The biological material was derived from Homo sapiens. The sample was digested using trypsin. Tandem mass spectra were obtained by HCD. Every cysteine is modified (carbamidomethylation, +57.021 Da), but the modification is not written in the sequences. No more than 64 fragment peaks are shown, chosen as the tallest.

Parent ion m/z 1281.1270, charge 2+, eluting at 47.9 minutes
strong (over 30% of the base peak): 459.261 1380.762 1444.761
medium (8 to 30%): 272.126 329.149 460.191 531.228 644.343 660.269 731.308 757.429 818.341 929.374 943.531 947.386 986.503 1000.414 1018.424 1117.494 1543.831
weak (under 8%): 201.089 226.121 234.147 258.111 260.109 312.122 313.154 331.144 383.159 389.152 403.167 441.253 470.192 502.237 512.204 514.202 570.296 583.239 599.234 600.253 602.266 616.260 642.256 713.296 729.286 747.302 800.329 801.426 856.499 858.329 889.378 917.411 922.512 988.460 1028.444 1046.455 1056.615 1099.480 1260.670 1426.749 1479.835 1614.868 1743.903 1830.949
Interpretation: AEAMQEASEAVPSGM[+15.9949]LSVLGQPQSK
Confidence: 0.99
Elemental formula: C106H177N29O40S2
Monoisotopic mass: 2560.2149 Da
Error: +9.6 ppm
Order not shown by the fragments: A1-E2, P12-S13, G14-M15, G20-Q21, P22-Q23, S24-K25
Annotated peaks: b_2 (201.089) | int QP (226.121) | y_2 (234.147) | int QE (258.111) | int MQ (260.109) | b_3 (272.126) | int PQS (313.154) | int QEA (329.149) | int AMQ (331.144) | int MQE (389.152) | b_4 (403.167) | y_4-H2O (441.253) | y_4 (459.261) | int EAMQ (460.191) | int PSGM[+15.9949]L (502.237) | b_5-NH3 (514.202) | b_5 (531.228) | y_5-NH3 (570.296) | b_6-H2O (642.256) | y_6 (644.343) | b_6 (660.269) | b_7-H2O (713.296) | b_7 (731.308) | y_7 (757.429) | b_8-H2O (800.329) | b_8 (818.341) | y_8 (856.499) | b_9-H2O (929.374) | y_9 (943.531) | b_9 (947.386) | b_10-H2O (1000.414) | b_10 (1018.424) | y_10 (1056.615) | b_11-H2O (1099.480) | b_11 (1117.494) | y_12 (1260.670) | y_14-CH4SO (1380.762) | y_14-H2O (1426.749) | y_14 (1444.761) | y_15-CH4SO (1479.835) | y_15 (1543.831) | y_16 (1614.868) | y_17 (1743.903) | y_18 (1830.949)